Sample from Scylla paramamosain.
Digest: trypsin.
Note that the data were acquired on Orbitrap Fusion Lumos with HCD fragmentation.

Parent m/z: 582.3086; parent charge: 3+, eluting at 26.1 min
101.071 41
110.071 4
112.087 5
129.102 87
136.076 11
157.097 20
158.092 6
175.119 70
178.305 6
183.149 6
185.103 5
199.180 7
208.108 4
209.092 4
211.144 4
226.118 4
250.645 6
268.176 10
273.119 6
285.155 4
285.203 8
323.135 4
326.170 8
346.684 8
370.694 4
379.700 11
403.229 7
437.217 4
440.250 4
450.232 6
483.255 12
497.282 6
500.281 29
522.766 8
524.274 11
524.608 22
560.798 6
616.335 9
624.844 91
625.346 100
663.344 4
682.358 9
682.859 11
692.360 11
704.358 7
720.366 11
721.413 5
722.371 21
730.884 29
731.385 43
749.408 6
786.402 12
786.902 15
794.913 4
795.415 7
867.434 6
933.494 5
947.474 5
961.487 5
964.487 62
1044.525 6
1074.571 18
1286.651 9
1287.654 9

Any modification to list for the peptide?
None to report.

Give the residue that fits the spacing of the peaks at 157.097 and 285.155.
A gap of 128.058 fits glutamine (Q), residue mass 128.059.

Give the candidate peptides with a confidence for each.
GVQPDKRPFGYPLDR [0.99]

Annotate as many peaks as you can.
101.071: immonium Q
112.087: immonium R-NH3
129.102: a2
136.076: immonium Y
157.097: b2
158.092: y1-NH3
175.119: y1
183.149: internal PL-CO
211.144: internal PL
226.118: internal QP
250.645: y4^2+
273.119: y2-NH3
285.155: b3
285.203: internal KR
326.170: internal PLD
403.229: y3
483.255: y4-NH3
497.282: internal PDKR
500.281: y4
560.798: y9^2+
616.335: y10-NH3^2+
624.844: y10^2+
625.346: y10^2+ isotope
663.344: y5
682.358: y11^2+
682.859: y11^2+ isotope
720.366: y6
722.371: y12-NH3^2+
730.884: y12^2+
731.385: y12^2+ isotope
786.402: y13-NH3^2+
786.902: y13-NH3^2+ isotope
794.913: y13^2+
795.415: y13^2+ isotope
867.434: y7
964.487: y8

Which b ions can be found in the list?
b2 and b3.

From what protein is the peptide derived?
Cryptocyanin (O3P69_003807, A0AAW0UFM7), residues 647 to 661 (not unique: other genes encoding it, 8).